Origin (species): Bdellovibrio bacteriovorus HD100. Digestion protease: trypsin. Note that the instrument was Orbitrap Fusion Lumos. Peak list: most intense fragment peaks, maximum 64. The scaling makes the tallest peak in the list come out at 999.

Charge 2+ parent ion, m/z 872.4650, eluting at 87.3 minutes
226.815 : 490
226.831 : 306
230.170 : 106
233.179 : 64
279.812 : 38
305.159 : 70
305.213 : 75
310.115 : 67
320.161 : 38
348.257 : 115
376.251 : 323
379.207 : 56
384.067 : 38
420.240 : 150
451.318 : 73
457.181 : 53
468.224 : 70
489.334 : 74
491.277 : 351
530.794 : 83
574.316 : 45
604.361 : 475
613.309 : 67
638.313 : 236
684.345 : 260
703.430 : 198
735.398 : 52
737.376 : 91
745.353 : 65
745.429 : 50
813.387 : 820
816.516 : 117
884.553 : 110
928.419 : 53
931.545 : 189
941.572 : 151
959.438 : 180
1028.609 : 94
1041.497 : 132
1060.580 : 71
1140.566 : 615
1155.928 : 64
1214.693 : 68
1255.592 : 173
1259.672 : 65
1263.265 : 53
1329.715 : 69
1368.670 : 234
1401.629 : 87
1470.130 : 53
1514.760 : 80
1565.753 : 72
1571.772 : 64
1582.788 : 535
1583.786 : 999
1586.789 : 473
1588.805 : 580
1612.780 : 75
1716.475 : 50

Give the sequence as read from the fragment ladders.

The precursor appears at m/z 872.4650 with charge 2+; its neutral mass is 1742.915 Da.

y fragments, read from the C-terminus, starting with one water and one proton (19.018):
y? 613.309: +594.291 = a gap (residues unknown)
y? 684.345: +71.036 = A
y? 813.387: +129.042 = E
y? 928.419: +115.032 = D
y? 1041.497: +113.078 = L/I
y? 1140.566: +99.069 = V
y? 1255.592: +115.026 = D
y? 1368.670: +113.078 = L/I
Step from the last y ion to MH+: 375.25 = A with the terminal +304.21

Here is the b series, read from the N-terminus and starting from a proton (1.007):
b1 376.251: +375.244 = A with the terminal +304.21
b2 489.334: +113.083 = L/I
b3 604.361: +115.027 = D
b4 703.430: +99.069 = V
b5 816.516: +113.086 = L/I
b6 931.545: +115.029 = D
b7 1060.580: +129.035 = E
b? 1259.672: +199.092 = possibly A + Q
MH+ minus water minus the last b ion: 466.24 = a gap (residues unknown)

Given the precursor mass, the b ion at 1259.672 and the y ion at 613.309 break bonds that are 128.05 apart: possibly Q, or A + G

Combined: (+304.21)-ALDVLDEA<128.05><466.24>. These steps give only the mass of each gap. Mass does not tell L from I, so L stands for either.

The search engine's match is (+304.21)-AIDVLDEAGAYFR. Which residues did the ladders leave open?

128.05: GA, 128.059 by calculation
466.24: YFR, 466.233 by calculation
Whole peptide: calculated 1742.916 Da, measured 1742.915.

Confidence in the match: confident
Annotated peaks: 305.159 -> y2-NH3, 305.213 -> cleaved tag, 348.257 -> a1, 376.251 -> b1, 468.224 -> y3-NH3, 489.334 -> b2, 604.361 -> b3, 613.309 -> y5, 684.345 -> y6, 703.430 -> b4, 813.387 -> y7, 816.516 -> b5, 928.419 -> y8, 931.545 -> b6, 1041.497 -> y9, 1060.580 -> b7, 1140.566 -> y10, 1255.592 -> y11, 1259.672 -> b10, 1368.670 -> y12